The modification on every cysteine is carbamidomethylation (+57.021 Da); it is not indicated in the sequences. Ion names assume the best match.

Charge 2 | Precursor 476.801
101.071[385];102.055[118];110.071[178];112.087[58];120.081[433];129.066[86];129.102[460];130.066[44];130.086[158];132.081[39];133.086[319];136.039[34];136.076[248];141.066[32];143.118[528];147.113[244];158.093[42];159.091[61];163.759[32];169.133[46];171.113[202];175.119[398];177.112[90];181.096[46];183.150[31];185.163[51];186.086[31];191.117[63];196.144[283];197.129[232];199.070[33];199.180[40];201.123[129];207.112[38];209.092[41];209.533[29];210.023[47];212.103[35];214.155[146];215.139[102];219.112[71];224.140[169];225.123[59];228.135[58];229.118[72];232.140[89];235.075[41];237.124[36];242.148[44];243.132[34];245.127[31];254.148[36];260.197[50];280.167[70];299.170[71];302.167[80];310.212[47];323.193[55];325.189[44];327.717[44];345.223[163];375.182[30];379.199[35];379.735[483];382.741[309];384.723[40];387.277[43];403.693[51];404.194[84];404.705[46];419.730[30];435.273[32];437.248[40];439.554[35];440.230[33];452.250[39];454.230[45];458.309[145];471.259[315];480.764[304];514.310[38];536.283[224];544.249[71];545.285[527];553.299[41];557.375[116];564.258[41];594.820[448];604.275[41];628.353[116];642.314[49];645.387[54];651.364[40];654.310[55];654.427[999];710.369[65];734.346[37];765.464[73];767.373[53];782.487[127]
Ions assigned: 101.071 (immonium Q), 112.087 (immonium R-NH3), 143.118 (a2), 158.093 (y1-NH3), 171.113 (b2), 175.119 (y1), 232.140 (y2), 299.170 (b3), 310.212 (internal PVL), 325.189 (internal VQP), 327.717 (y6++), 345.223 (y3), 379.199 (b4-NH3), 458.309 (y4), 557.375 (y5), 654.427 (y6), 765.464 (y7-NH3), 782.487 (y7)
Interpretation: AVQPVLLGR (99%)
PTMs: none
Explained intensity: 29%
Neutral mass: 951.587 Da
Residues the ladder does not order: A1-V2

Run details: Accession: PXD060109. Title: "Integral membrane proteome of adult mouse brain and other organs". Sample: Mus musculus. Sample conditions: genotype: wild type; material: intestine; extract: integral membrane fraction (carbonate-extracted); time: adult. The peptides result from digestion with trypsin.